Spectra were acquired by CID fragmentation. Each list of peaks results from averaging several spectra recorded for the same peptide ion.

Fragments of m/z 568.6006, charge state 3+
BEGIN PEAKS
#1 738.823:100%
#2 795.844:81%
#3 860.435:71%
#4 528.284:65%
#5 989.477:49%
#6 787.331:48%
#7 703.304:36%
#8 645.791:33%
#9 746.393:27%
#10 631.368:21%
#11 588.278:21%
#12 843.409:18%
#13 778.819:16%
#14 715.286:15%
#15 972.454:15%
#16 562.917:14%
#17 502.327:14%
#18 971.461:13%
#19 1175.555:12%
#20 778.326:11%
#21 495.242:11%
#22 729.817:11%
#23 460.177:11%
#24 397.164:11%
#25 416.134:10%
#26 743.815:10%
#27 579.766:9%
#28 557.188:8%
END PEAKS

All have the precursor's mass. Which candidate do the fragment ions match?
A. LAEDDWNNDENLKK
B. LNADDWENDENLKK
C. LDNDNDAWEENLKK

B - LNADDWENDENLKK.

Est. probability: 0.99
Ions assigned: 502.327 y4 | 631.368 y5 | 746.393 y6 | 860.435 y7 | 989.477 y8 | 495.242 y8^2 | 1175.555 y9 | 588.278 y9^2 | 645.791 y10^2 | 703.304 y11^2 | 738.823 y12^2 | 795.844 y13^2 | 843.409 y7-NH3 | 971.461 y8-H2O | 972.454 y8-NH3 | 579.766 y9-NH3^2 | 729.817 y12-H2O^2 | 787.331 y13-NH3^2 | 397.164 b4-NH3 | 562.917 precursor-NH3^3 | 416.134 int(NADD)